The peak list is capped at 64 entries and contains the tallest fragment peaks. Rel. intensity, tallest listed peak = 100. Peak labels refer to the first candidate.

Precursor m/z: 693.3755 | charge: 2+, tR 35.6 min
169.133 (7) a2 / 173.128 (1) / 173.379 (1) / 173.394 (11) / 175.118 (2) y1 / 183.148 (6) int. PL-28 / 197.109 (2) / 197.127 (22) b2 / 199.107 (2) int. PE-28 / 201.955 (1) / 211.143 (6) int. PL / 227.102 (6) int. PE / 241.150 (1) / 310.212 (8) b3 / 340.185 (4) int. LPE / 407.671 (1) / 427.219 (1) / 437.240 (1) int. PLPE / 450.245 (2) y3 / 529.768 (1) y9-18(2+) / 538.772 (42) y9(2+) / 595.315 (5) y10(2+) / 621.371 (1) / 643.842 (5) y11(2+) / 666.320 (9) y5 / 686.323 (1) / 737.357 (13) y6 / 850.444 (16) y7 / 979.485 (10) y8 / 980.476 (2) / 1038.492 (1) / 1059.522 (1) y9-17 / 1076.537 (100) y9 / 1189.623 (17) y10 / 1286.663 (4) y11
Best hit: VPLPELASEFQR, probability 99%
PTMs: none; Formula: C63H100N16O19; Monoisotopic mass: 1384.7351 Da; Intensity explained: 92%; Backbone bonds with an ion: 9 of 11; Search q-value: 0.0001; Species: Ferrimicrobium acidiphilum; Observed mass: 1384.736 Da; Residues the ladder does not order: S8-E9, F10-Q11

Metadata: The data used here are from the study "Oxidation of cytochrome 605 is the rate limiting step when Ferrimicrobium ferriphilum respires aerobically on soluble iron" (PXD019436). The material is from Ferrimicrobium acidiphilum DSM 19497. Sample details: run type: fraction series; strain: DSM 19497; material: cells; fraction: basic reverse phase fraction 10. enzyme=trypsin. Note that the data were acquired on Orbitrap Fusion with HCD fragmentation.